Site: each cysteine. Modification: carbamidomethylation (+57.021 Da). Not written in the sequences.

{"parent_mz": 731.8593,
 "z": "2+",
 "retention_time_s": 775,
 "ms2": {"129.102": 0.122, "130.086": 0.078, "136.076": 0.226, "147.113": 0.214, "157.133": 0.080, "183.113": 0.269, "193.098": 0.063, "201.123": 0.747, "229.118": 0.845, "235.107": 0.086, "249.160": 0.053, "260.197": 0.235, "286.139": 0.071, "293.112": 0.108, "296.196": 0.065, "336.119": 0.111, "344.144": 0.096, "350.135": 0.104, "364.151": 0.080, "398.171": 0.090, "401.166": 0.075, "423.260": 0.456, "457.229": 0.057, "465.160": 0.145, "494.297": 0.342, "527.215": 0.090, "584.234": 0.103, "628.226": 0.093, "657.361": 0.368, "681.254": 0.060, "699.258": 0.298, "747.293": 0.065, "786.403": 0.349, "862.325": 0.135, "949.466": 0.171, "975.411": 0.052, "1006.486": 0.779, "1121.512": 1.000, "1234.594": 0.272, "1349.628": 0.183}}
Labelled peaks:
147.113,y(1)
260.197,y(2)
423.260,y(3)
494.297,y(4)
657.361,y(5)
786.403,y(6)
949.466,y(7)
1006.486,y(8)
1121.512,y(9)
1234.594,y(10)
1349.628,y(11)
229.118,b(2)
457.229,b(4)
129.102,y(1)-H2O
130.086,y(1)-NH3
201.123,a(2)
235.107,int. YA
286.139,int. IDG
293.112,int. YE
336.119,int. DGY
344.144,int. DID
350.135,int. GYE
364.151,int. EYA
398.171,int. YAY
401.166,int. DIDG
465.160,int. DGYE
527.215,int. YEYA
136.076,immonium Y
Putative peptide: LDIDGYEYAYLK
Posterior probability: 99%
Modifications: none | Chemical formula: C69H99N13O22 | Monoisotopic mass: 1461.7028 Da | Precursor error: +0.9 ppm | Explained intensity: 85%

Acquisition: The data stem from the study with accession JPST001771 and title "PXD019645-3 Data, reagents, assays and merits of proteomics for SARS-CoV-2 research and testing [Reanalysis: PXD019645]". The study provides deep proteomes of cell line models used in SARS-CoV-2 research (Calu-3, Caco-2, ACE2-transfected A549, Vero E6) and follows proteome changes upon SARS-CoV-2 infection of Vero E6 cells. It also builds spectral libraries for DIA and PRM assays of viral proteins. Peptides were produced with trypsin as the protease. Measured on Orbitrap Fusion Lumos.